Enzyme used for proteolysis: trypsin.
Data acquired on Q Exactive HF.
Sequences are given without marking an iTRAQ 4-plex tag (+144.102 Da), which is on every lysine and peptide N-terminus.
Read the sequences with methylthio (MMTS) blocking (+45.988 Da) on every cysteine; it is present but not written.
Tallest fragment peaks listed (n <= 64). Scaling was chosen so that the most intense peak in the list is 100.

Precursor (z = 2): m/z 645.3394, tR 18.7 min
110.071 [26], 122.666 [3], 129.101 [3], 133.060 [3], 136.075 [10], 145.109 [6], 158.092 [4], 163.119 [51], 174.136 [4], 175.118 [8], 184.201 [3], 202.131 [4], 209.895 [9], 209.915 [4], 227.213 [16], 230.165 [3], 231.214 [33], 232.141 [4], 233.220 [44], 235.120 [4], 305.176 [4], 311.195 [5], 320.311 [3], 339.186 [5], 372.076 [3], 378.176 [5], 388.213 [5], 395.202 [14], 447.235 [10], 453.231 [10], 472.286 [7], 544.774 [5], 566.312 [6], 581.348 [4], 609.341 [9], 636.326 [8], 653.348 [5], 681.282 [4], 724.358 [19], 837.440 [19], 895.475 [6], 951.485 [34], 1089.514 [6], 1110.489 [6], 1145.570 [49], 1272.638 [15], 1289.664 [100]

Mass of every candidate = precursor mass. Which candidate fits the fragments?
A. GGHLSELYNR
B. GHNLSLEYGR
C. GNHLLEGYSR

Best fit: B
Compare the matched b and y ions: 3 for A, 13 for B and 7 for C.

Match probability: 99%
Explained peaks: 110.07 = imm(H); 136.08 = imm(Y); 145.11 = intact tag; 158.09 = y1-NH3; 174.14 = a1; 175.12 = y1; 202.13 = b1; 232.14 = y2; 311.20 = a2; 339.19 = b2; 378.18 = y3-NH3; 395.20 = y3; 453.23 = b3; 544.77 = y9^2; 566.31 = b4; 636.33 = p-H2O^2; 653.35 = b5; 724.36 = y6; 837.44 = y7; 895.48 = b7; 951.49 = y8; 1289.66 = p